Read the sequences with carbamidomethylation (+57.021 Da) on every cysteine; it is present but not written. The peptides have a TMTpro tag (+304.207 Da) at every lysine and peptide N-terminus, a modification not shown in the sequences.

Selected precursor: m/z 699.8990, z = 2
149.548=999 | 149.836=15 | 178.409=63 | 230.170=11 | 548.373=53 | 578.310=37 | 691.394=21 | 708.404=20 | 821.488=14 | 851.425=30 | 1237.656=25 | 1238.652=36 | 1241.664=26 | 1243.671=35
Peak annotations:
ion	m/z
y2	548.373
y4	821.488
b3	578.310
b5	851.425
p-NH3^2+	691.394
Shortlist:
1) SADCLPK: outside chance, 20%
2) SADLCPK: outside chance, 10%
3) other: favoured, 70%
Observed mass: 1397.783 Da

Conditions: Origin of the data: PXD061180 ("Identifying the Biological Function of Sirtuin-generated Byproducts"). Species: Homo sapiens. Sample conditions: strain: HCT116; material: cell lysate; extract: soluble fraction after 48-58 °C heat gradient; multiplexed treatments: water control, O-acetyl-ADP-ribose, ADP-ribose, nicotinamide, NAD, AMP (1 mM each). The digest was prepared with trypsin. Tandem mass spectra were obtained on Orbitrap Fusion Lumos by means of HCD fragmentation.